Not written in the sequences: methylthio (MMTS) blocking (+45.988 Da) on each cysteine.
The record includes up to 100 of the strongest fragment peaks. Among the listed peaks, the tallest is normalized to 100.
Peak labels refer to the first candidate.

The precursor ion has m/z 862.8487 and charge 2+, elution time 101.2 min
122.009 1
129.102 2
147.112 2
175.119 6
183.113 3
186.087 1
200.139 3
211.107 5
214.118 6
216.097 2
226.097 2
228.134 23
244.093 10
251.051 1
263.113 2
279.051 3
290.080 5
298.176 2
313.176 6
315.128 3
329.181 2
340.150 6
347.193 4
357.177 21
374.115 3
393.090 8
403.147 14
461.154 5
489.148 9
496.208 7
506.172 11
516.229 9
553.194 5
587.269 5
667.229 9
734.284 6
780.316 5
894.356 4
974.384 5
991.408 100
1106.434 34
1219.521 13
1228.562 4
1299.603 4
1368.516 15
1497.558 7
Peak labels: y1 +R = 175.119, y5 = 667.229, y6 +L = 780.316, y7 +N = 894.356, y8 +P = 991.408, y8++ = 496.208, y9 +D = 1106.434, y10 +L = 1219.521, y11 +C = 1368.516, y12 +E = 1497.558, b2 +LN = 228.134, b3 +E = 357.177, b4 +C = 506.172, b6 +LD = 734.284, y8-NH3 = 974.384, b2-NH3 = 211.107, b3-NH3 = 340.150, b4-NH3 = 489.148, a2 = 200.139, a3 = 329.181, int. NE-CO = 216.097, int. NE = 244.093, int. NEC = 393.090
Match: LNECLDPNLNNCDR
Match confidence: almost certain
Mods: only the fixed ones; Calculated monoisotopic mass: 1723.6786 Da; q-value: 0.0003; Species: Heligmosomoides polygyrus; Residues the ladder does not order: L1-N2, N10-D13

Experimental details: Origin (species): Heligmosomoides polygyrus bakeri. The sample: material: excretory-secretory products; time: L4 stage (6 days post infection). The enzyme used for digestion was trypsin. The instrument was LTQ Orbitrap Elite.